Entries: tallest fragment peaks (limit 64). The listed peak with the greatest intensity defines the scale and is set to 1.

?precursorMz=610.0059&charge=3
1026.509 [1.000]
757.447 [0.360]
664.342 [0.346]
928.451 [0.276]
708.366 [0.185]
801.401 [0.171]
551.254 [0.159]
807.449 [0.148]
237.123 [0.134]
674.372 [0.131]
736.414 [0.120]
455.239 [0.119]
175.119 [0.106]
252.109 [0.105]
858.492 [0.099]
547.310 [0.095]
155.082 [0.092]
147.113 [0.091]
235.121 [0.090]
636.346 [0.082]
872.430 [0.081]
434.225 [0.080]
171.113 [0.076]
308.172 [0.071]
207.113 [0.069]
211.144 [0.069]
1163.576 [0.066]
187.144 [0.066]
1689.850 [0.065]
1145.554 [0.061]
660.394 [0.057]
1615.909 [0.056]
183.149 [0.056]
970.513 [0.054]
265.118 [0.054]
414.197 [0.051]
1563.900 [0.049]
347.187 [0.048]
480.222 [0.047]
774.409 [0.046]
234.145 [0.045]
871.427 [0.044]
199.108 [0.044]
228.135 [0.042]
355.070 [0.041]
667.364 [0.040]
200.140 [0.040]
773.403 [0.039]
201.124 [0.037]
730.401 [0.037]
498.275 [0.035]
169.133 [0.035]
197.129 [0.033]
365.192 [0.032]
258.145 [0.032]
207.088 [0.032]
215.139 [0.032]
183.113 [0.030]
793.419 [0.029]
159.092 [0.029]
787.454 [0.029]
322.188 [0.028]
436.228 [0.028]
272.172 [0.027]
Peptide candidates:
1. [+57.0215]-IHFPLAAYTPLISAEK (45%)
2. IH[+57.0215]FPLAAYTPLISAEK (45%)
Organism: Caenorhabditis elegans
Fragment annotation under the best match:
y1 147.113
b1 171.113
y2-H2O 258.145
b2 308.172
y6-NH3^2 322.188
y4 434.225
b3 455.239
y5 547.310
y6 660.394
b6 736.414
y7 757.447
b7 807.449
y8 858.492
b8 970.513

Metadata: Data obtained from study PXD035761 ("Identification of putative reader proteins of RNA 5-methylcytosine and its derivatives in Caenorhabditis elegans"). organism=Caenorhabditis elegans. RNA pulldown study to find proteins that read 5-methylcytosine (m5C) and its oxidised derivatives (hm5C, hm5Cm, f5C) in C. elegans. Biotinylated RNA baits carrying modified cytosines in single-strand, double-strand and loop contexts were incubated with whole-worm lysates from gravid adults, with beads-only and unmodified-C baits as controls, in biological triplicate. Experimental condition: material: whole worm lysate, RNA bait pulldown; time: gravid adult; medium: NGM plates with E. coli HB101. Digested with trypsin. The measurements were made on Q Exactive. The peak lists were processed by MaxQuant, which moves fragments of known charge to their 1+ m/z.